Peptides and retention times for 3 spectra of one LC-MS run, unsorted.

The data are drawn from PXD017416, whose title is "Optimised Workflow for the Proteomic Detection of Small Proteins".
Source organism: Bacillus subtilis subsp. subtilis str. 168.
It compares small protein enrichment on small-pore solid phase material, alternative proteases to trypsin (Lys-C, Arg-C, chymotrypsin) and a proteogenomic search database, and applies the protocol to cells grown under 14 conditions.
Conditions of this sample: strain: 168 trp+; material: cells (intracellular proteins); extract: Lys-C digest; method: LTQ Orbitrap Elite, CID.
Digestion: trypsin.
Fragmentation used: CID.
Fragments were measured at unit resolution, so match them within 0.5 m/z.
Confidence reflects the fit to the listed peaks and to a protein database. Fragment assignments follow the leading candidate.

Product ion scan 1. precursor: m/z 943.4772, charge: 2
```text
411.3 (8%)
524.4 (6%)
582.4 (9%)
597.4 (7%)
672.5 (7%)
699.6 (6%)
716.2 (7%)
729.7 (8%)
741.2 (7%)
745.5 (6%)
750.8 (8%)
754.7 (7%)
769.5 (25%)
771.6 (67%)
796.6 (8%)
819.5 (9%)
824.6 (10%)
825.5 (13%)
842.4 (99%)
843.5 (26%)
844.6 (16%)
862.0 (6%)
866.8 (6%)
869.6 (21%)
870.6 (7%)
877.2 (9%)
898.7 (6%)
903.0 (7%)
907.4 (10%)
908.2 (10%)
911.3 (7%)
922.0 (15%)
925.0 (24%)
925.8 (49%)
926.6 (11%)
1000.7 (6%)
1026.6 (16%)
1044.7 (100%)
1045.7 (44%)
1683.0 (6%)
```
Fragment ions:
1044.7 b10
842.4 y7
1045.7 b10 M+1
843.5 y7 M+1
1026.6 b10-H2O
825.5 y7-NH3
824.6 y7-H2O
582.4 y5
819.5 y15^2
729.7 b7
745.5 y6
1683.0 b15
Sequence: FTPRGGISIDPYTNYGK [0.99]
Retention time: 32.0 min

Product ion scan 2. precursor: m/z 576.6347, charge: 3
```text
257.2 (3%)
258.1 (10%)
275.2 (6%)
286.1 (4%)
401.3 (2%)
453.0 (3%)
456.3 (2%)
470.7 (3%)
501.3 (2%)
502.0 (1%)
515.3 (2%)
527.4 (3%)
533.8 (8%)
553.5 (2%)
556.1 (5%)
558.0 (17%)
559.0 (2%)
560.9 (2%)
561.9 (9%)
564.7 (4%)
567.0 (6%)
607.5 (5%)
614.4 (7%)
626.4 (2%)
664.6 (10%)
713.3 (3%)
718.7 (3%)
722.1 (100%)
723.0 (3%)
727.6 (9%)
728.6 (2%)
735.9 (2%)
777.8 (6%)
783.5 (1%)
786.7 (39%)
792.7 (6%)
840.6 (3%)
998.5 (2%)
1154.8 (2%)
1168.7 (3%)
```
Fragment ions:
722.1 y13^2
786.7 y14^2
558.0 y10^2
258.1 a2 or y2-NH3
664.6 y12^2
727.6 b13^2 or b6
614.4 b5
275.2 y2
607.5 y11^2
286.1 b2
257.2 y2-H2O
501.3 y9^2
998.5 b9
515.3 b4
1154.8 b10
Sequence: [+57.0215]-VEDNVLTVARPSDQK [0.85]
Retention time: 27.9 min

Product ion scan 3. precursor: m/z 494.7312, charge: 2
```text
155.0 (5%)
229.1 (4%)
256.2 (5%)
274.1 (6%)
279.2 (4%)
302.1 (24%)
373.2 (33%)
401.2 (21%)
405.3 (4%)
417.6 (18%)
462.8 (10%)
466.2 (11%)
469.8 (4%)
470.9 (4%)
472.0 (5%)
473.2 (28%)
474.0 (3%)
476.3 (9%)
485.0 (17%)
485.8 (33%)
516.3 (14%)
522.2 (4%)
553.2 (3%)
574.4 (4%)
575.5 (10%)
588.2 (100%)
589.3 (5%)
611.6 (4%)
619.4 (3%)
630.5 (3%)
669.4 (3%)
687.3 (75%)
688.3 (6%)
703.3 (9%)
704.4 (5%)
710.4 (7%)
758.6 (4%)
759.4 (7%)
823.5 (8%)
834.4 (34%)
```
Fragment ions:
588.2 y5
687.3 y6
834.4 y7
485.8 precursor-H2O^2
473.2 y4
302.1 b3
401.2 b4
417.6 y7^2
516.3 b5
466.2 y8^2
823.5 b8
710.4 b7
274.1 a3
688.3 y6 M+1
155.0 b2
589.3 y5 M+1
279.2 y2
669.4 y6-H2O
Sequence: GPFVDGHLM[+15.9949] [0.99]
Retention time: 29.2 min